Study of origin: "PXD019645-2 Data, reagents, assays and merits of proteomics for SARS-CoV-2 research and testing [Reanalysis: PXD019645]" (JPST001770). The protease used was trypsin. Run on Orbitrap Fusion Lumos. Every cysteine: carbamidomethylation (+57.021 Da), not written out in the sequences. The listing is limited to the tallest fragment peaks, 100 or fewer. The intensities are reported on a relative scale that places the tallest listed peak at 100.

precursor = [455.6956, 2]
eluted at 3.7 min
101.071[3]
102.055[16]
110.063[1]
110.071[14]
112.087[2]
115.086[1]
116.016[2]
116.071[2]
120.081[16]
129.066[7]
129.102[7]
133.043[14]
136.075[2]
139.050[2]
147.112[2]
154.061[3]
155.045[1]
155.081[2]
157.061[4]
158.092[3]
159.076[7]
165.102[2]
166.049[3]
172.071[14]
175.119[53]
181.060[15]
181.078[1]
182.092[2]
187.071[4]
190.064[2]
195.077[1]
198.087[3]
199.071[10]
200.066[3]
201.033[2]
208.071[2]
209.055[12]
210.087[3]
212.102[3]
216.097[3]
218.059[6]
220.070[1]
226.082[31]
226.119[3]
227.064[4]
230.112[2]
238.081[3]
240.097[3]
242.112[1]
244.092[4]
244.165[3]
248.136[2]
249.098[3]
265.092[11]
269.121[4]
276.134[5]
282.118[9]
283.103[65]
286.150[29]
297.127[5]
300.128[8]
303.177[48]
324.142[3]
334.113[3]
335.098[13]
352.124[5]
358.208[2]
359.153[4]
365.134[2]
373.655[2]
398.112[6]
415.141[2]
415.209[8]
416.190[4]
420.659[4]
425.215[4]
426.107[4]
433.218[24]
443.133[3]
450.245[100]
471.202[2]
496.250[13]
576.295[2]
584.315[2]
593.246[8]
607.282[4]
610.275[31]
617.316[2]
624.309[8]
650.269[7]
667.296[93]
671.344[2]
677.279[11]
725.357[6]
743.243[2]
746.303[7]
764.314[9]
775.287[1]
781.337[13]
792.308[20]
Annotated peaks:
| m/z | ion |
|---|---|
| 450.245 | y3 |
| 667.296 | y5 |
| 283.103 | b3-H2O |
| 175.119 | y1 |
| 303.177 | y2 |
| 610.275 | y4 |
| 226.082 | b2-H2O |
| 286.150 | y2-NH3 |
| 433.218 | y3-NH3 |
| 102.055 | a1 |
| 120.081 | imm(F) |
| 133.043 | imm(C(cam)) |
| 172.071 | int. NG |
| 781.337 | y6 |
| 764.314 | y6-NH3 |
| 593.246 | y4-NH3 |
| 650.269 | y5-NH3 |
| 218.059 | int. GC |
| 276.134 | int. FQ |
| 297.127 | y4-NH3^2+ |
| 227.064 | b2-NH3 |
| 244.092 | b2 |
| 158.092 | y1-NH3 |
| 101.071 | imm(Q) |
| 216.097 | a2 |
| 443.133 | b4-H2O |
| 190.064 | int. GC-CO |
| 112.087 | imm(R-NH3) |
| 248.136 | int. FQ-CO |
Interpretation: ENGCFQR
P(correct): 99%
Chemical formula: C36H55N13O13S | Monoisotopic mass: 909.3763 Da | Error: +0.4 ppm | Matched intensity: 66% | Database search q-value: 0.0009